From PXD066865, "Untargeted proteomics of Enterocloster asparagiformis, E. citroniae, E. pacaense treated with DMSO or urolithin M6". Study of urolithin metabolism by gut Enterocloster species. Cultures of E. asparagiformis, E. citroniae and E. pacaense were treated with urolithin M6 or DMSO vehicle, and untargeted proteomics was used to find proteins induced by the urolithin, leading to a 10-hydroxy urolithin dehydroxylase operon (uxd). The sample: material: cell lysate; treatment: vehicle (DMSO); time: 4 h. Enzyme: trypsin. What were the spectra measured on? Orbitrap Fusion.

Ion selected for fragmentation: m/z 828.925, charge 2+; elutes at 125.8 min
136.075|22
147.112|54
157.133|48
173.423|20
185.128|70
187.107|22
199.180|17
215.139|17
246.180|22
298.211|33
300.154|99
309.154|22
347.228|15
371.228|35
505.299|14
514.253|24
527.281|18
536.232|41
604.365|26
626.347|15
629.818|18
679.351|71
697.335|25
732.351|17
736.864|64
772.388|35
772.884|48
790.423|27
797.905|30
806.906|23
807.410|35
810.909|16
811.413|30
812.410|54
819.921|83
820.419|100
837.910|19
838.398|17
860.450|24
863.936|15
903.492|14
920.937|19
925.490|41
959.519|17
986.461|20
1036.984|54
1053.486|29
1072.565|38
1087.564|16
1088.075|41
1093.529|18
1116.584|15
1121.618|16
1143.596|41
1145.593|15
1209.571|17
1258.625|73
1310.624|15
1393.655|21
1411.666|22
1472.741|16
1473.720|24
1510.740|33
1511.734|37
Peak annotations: y1 +K (147.112), y2 +V (246.180), y3 +T (347.228), y5 +GT (505.299), y6 +V (604.365), y8 +GE[+21.9819] (812.410), y9 +L (925.490), y10 +F (1072.565), y11 +A (1143.596), y12 +D (1258.625), y12^2+ (629.818), y13^2+ +V (679.351), y14 +D (1472.741), y14^2+ (736.864), y15^2+ +A (772.388), b2 +LA (185.128), b3 +D (300.154), b5 +VD (514.253), b7 +AF (732.351), b10 +LGE[+21.9819] (1053.486), b12 +VG (1209.571), b13 +T (1310.624), b14 +T (1411.666), b15 +V (1510.740), b14-18 (1393.655), a2 (157.133), precursor-18^2+ (819.921), precursor-17^2+ (820.419), y15^2+ M+1 (772.884), b15 M+1 (1511.734)
Candidate peptides:
* LADVDAFLGEVGTTVK, carrying a sodium ion in place of a proton (+21.982 Da) at an undetermined site [high]
Protein: Glucan-binding YG repeat protein (ABID13_002364, A0ABV2FXG7) | Residues: 485-500 | Species: Enterocloster citroniae | Measured neutral mass: 1655.835 Da